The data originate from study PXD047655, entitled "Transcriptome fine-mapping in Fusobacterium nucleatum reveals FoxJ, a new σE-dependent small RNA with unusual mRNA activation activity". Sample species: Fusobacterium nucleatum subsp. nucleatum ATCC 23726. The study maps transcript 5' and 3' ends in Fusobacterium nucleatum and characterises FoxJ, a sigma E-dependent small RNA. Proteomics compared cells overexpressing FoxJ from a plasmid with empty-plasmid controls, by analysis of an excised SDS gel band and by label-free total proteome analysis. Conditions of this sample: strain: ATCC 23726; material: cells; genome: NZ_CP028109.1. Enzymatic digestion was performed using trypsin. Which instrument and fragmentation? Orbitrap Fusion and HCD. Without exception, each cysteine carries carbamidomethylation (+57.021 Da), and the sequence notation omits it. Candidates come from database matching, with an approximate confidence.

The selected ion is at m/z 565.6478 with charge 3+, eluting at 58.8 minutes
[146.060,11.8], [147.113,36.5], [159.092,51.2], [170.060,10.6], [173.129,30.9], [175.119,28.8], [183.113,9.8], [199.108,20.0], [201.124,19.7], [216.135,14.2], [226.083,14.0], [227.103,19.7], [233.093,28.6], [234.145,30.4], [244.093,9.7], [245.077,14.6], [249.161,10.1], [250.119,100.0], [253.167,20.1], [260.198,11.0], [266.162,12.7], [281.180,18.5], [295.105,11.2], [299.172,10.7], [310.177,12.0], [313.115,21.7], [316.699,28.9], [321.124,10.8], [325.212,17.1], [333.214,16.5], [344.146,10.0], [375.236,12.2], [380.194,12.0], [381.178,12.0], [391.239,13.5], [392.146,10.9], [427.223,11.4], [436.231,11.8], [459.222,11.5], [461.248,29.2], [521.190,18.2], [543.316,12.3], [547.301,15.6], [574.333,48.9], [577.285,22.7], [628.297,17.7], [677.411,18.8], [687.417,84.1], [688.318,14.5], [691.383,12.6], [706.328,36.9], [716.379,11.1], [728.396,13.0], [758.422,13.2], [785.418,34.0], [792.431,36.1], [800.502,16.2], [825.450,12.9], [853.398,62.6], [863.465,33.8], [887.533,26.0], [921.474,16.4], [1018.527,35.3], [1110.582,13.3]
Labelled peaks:
* 147.11 = y1 +K
* 260.20 = y2 +L
* 391.24 = y3 +M
* 691.38 = y6 +SNV
* 792.43 = y7 +T
* 921.47 = y8 +E
* 1018.53 = y9 +P
* 266.16 = b2 +KH
* 677.41 = b6
* 547.30 = b5-NH3
Sequence: KHLNALPETSNVMLK (prob. 99%)
Formula: C74H127N21O22S
Calculated mass: 1693.9185 Da
Bond coverage: 8 of 14
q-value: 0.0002
Protein match: Fructose-bisphosphate aldolase class 1 (fda, Q8RGH3)
Location: 199-213
Precursor neutral mass: 1693.922 Da
Order not fixed by the main ion series: K1-H2, L3-L6, S10-V12
Probable second peptide in the scan: ENSILINTAR/2 at m/z 565.81, with y1 175.12, b2 244.09, y4 461.25, y5 574.33, y6 687.42, y7 800.50, y8 887.53